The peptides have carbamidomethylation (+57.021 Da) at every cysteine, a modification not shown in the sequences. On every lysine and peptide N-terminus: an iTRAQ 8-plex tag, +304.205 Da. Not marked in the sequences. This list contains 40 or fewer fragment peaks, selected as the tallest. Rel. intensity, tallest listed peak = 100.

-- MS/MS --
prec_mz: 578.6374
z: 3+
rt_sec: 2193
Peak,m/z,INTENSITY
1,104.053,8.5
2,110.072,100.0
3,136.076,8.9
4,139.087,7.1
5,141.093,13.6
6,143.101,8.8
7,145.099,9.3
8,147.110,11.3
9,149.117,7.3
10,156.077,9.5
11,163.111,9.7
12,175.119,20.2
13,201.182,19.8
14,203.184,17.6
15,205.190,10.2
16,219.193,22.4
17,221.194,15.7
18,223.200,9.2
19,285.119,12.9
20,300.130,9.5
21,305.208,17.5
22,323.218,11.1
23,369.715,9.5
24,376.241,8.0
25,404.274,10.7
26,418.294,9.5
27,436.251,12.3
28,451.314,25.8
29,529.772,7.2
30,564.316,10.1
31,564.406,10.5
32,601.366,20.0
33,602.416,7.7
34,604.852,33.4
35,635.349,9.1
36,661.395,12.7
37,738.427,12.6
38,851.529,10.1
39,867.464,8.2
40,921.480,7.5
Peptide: MQATMEHAEIIR (99%)
Observed mass: 1732.890 Da
Residues the ladder does not order: T4-M5, A8-I11
Fragment assignments:
y1: 175.119
y5: 601.366
y6: 738.427
y6(2+): 369.715
y7: 867.464
b1: 436.251
b2: 564.316
b3: 635.349
Imm-M: 104.053
Imm-H: 110.072

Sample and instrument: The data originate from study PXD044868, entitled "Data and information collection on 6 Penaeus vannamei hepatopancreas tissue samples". The sample under study is from Penaeus vannamei. Recorded for this sample: material: hepatopancreas; treatment: white spot syndrome virus infection; time: 12 h post infection. Digestion of the proteins employed trypsin. MS/MS acquired on Q Exactive HF.